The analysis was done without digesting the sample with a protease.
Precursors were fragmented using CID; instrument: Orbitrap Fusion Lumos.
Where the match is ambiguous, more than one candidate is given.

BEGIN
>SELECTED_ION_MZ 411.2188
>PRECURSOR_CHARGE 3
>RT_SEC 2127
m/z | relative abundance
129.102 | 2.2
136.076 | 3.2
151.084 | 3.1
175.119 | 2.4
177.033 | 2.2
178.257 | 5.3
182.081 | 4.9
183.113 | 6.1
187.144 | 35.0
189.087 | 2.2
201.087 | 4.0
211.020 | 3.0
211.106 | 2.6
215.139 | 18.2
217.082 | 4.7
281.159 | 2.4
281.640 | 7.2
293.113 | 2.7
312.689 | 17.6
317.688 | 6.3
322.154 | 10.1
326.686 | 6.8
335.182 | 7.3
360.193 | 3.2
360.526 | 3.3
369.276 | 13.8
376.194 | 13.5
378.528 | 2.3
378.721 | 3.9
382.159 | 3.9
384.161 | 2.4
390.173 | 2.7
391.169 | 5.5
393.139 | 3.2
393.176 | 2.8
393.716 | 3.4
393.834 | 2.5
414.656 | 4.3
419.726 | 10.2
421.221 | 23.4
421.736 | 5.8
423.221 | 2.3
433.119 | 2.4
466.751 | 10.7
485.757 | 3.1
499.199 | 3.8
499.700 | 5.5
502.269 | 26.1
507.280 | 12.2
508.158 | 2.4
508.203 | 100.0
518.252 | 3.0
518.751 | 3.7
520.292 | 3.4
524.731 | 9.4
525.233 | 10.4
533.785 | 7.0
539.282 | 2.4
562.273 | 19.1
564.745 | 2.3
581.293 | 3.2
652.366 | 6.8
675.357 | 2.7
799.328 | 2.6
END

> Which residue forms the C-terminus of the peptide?
Arginine, i.e. R.

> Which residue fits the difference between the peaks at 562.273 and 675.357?
Subtraction gives 113.084, which matches the residue mass of leucine or isoleucine (L/I) (113.084).

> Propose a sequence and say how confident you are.
EVAEKIWSNR [0.99]

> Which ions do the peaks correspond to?
y_8(2+) (502.27); y_4 (562.27); y_3 (376.19); y_7(2+) (466.75); b_7-18(2+) (419.73); y_8(3+) (335.18); y_4(2+) (281.64); b_6-18(2+) (326.69); b_6-18 (652.37); y_6-17(2+) (393.72); y_5 (675.36); b_2-18 (211.11); b_5-18 (539.28); y_1 (175.12)